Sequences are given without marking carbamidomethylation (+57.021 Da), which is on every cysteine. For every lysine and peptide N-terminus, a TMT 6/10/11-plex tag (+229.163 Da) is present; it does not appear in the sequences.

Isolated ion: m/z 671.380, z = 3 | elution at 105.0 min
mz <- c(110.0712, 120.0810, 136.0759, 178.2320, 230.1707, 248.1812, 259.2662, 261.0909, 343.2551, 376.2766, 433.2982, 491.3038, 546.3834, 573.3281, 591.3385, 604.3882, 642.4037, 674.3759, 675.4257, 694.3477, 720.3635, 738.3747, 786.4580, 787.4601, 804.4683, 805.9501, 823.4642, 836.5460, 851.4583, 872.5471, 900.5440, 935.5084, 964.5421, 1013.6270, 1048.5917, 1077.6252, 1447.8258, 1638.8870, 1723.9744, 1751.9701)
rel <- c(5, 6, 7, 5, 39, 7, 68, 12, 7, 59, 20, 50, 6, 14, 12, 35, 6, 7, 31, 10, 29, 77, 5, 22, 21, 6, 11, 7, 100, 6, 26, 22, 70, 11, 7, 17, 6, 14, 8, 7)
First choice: IM[Oxidation]TM[Oxidation]LLIMEALDK
Confidence: almost certain, 99%
Lower-ranked matches: none
PTMs: oxidation on M2 and oxidation on M4 | Molecular formula: C83[13C]8H160N16[15N]2O25S3 | Monoisotopic mass: 2011.1173 Da | Intensity explained: 78% | Backbone bonds with an ion: 11 of 12 | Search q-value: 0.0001 | Source protein: D-alanyl-D-alanine carboxypeptidase DacF (dacF, P38422) | Protein's organism: Bacillus subtilis | Stretches of unproven order: M2-T3
Annotated peaks: {"230.17": "cleaved tag", "261.09": "internal ME", "343.26": "b1", "376.28": "y1", "491.30": "y2", "573.33": "b3-18", "591.34": "b3", "604.39": "y3", "674.38": "b4-64", "675.43": "y4", "720.36": "b4-18", "738.37": "b4", "786.46": "y5-18", "787.46": "b5-64", "804.47": "y5", "823.46": "a5", "851.46": "b5", "900.54": "b6-64", "935.51": "y6", "964.54": "b6", "1013.63": "b7-64", "1048.59": "y7", "1077.63": "b7"}

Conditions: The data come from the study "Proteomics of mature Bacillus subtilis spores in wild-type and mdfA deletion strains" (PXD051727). The origin of the sample is Bacillus subtilis PY79. Conditions of this sample: strain: PY79; material: mature spores; extract: high pH reversed-phase peptide fraction; fraction: 6. Cleaved with trypsin. For these measurements the instrument was Orbitrap Fusion.